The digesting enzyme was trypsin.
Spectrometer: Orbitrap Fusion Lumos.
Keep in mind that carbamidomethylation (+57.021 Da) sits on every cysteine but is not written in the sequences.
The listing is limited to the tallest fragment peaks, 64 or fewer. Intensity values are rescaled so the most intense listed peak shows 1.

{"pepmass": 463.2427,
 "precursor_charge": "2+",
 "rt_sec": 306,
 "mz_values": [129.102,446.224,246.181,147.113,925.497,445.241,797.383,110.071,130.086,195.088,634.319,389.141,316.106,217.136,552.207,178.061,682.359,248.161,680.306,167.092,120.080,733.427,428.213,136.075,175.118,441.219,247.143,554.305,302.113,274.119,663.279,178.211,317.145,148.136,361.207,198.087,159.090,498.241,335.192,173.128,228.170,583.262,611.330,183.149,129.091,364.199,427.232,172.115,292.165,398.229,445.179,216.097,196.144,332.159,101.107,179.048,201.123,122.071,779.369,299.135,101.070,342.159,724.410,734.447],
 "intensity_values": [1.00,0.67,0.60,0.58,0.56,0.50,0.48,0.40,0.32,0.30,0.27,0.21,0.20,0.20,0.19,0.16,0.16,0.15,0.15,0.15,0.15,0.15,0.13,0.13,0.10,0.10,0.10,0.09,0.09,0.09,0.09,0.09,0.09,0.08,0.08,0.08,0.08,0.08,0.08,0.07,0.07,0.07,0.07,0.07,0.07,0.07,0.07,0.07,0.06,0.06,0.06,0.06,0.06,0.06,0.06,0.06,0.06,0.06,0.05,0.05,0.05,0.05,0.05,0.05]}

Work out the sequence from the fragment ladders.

With m/z 463.2427 and charge 2+, the precursor has a neutral mass of 924.471 Da.

Take water plus a proton (19.018) as the start and read the y series from the C-terminus:
y1 147.113: +128.095 = K
y2 246.181: +99.068 = V
y3 361.207: +115.026 = D
y5 634.319: +273.112 = a gap that could be C(+57.02) + L/I, or S + W
y6 797.383: +163.064 = Y
Difference between MH+ and the last y ion: 128.10 = K

b ions, from the N-terminus, starting at a proton (1.007):
b2 292.165: +291.158 = a gap that could be K + Y
b? 680.306: +388.141 = an open gap
b? 779.369: +99.063 = V
Remainder from the last b ion to MH+ minus water: 128.10 = K

So far the sequence reads KY[273.112 Da]DVK, with masses in place of the unread parts.

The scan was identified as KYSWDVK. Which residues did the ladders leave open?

SW weighs 273.111, for the gap of 273.112.
Its calculated mass is 924.471 Da, and the precursor gives 924.471.

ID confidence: confident
What each peak is: 129.102 is y1-H2O, 246.181 is y2, 147.113 is y1, 797.383 is y6, 130.086 is y1-NH3, 634.319 is y5, 552.207 is int. YSWD, 680.306 is b5, 136.075 is imm Y, 663.279 is b5-NH3, 361.207 is y3, 159.090 is imm W, 228.170 is y2-H2O, 292.165 is b2, 101.107 is a1, 779.369 is b6